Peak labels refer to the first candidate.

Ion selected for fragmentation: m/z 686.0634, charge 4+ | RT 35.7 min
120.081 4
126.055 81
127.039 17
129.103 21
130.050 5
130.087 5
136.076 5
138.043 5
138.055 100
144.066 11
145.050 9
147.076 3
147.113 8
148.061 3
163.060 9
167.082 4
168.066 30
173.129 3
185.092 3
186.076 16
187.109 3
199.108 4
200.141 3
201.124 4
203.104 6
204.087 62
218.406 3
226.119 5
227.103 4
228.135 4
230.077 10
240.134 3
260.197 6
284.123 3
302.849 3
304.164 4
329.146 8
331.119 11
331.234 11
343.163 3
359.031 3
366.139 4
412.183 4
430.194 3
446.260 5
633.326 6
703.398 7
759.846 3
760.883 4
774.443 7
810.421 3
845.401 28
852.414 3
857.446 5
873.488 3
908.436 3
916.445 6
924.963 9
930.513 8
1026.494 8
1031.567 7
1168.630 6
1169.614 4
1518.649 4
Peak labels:
- y1 +K, 147.113
- y2 +I, 260.197
- y3 +A, 331.234
- y4 +D, 446.260
- y7 +GSL, 703.398
- y8 +A, 774.443
- y9 +V, 873.488
- y10 +G, 930.513
- y11 +T, 1031.567
- y12 +H, 1168.630
- y15(2+) +TNH, 760.883
- y16(2+) +V, 810.421
- b2 +DN, 230.077
- b3 +V, 329.146
- b4 +T, 430.194
- b15(2+), 759.846
- y1-H2O, 129.103
- y1-NH3, 130.087
- b4-H2O, 412.183
- oxonium HexNAc fragment, 138.055
- oxonium HexNAc fragment, 144.066
- oxonium HexNAc-2H2O, 168.066
- oxonium HexNAc-H2O, 186.076
- oxonium HexNAc, 204.087
- oxonium HexHexNAc, 366.139
- Y0(2+), 924.963
- Y1(2+), 1026.494
- internal VT-CO, 173.129
- internal VT, 201.124
- internal GVA, 228.135
Putative IDs:
* DN(HexNAc2Hex3)VTNHHTGVAGSLDAIK | 90%
Formula: C111H181N27O53
Precursor error: -1.9 ppm
Backbone bonds with an ion: 13 of 17
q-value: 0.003
Neutral mass: 2740.224 Da

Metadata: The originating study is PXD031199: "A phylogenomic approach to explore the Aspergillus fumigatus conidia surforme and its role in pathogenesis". Recorded for this sample: material: conidial surface peptides (trypsin shaving); medium: potato dextrose agar. Proteins were subjected to digestion with trypsin. Instrument = Q Exactive HF.